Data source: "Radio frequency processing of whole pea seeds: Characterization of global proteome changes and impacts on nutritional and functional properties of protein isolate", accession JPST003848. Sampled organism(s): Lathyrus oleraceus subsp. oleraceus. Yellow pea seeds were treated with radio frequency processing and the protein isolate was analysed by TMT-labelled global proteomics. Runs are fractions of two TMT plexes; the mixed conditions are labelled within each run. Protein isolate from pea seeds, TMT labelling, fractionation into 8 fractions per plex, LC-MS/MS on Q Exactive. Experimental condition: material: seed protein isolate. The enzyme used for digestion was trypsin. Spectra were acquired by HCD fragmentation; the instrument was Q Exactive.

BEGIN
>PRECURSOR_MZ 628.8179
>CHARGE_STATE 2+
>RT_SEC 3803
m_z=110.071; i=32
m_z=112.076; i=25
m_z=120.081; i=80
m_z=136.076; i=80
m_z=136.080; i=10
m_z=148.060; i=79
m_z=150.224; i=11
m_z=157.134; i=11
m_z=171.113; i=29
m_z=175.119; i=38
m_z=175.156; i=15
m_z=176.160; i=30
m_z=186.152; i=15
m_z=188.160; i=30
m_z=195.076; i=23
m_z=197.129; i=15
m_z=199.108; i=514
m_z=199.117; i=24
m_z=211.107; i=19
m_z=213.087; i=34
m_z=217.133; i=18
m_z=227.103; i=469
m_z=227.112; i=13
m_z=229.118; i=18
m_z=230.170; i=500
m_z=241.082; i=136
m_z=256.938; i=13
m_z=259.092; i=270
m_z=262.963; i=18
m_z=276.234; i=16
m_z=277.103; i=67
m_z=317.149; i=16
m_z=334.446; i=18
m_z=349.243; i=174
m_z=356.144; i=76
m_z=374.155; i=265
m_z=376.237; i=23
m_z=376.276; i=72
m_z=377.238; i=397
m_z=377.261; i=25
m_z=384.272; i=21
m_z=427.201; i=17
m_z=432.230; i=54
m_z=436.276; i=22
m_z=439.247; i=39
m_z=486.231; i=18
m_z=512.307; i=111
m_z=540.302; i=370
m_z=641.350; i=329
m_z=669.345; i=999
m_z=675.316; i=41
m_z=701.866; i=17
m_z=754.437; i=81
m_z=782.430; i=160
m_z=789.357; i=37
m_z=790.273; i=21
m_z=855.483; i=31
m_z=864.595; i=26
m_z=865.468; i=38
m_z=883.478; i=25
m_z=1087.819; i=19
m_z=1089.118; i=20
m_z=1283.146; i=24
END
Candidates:
1. (+229.16)-FYEITPEE (very high, 99%)
Monoisotopic mass: 1255.6175 Da; Backbone bonds with an ion: 7 of 7; Observed mass: 1255.621 Da; Residues whose order the peaks leave open: none
Matched peaks:
m/z 148.06: y1
m/z 277.10: y2
m/z 374.16: y3
m/z 377.24: b1
m/z 540.30: b2
m/z 669.35: b3
m/z 782.43: b4
m/z 883.48: b5
m/z 259.09: y2-H2O
m/z 356.14: y3-H2O
m/z 865.47: b5-H2O
m/z 349.24: a1
m/z 512.31: a2
m/z 641.35: a3
m/z 754.44: a4
m/z 855.48: a5
m/z 171.11: internal TP-CO
m/z 199.11: internal TP
m/z 227.10: internal PE
m/z 120.08: imm(F)
m/z 136.08: imm(Y)
m/z 230.17: whole tag